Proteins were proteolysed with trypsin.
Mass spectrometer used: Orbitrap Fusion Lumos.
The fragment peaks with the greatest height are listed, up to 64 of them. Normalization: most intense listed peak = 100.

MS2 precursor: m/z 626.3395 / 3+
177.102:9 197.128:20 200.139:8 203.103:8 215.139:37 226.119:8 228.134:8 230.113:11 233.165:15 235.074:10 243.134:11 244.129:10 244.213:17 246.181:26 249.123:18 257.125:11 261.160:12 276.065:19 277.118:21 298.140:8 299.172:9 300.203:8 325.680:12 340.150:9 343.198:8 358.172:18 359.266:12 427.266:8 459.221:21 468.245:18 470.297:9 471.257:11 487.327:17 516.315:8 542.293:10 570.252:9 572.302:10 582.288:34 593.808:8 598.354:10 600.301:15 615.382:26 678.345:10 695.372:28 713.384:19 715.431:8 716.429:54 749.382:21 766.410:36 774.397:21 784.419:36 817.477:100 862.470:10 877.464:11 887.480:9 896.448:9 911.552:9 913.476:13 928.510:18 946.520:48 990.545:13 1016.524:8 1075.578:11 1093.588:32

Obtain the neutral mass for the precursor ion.
Computed: 1875.997 Da. Method: (m/z − 1.00728) × 3.

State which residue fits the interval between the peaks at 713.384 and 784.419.
Gap 71.035: alanine (A), residue mass 71.037.

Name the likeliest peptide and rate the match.
ELDKNLAFETTQQIVK, firm

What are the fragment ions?
y2 246.181 | y3 359.266 | y4 487.327 | y5 615.382 | y6 716.429 | y7 817.477 | y8 946.520 | y9 1093.588 | b2 243.134 | b5 600.301 | b6 713.384 | b7 784.419 | y4-NH3 470.297 | y5-NH3 598.354 | y8-H2O 928.510 | y9-H2O 1075.578 | b3-H2O 340.150 | b4-H2O 468.245 | b5-H2O 582.288 | b6-H2O 695.372 | b7-H2O 766.410 | b8-H2O 913.476 | a2 215.139 | a5 572.302 | internal NL-CO 200.139 | internal TT 203.103 | internal NL 228.134 | internal TQ 230.113 | internal DK 244.129 | internal FE-CO 249.123 | internal QQ 257.125 | internal FE 277.118 | internal NLA 299.172 | internal DKN 358.172 | internal KNLA 427.266 | internal TTQQ 459.221 | internal LDKN 471.257

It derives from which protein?
Uncharacterized protein (EHI_068510, C4LU42), residues 664 to 679.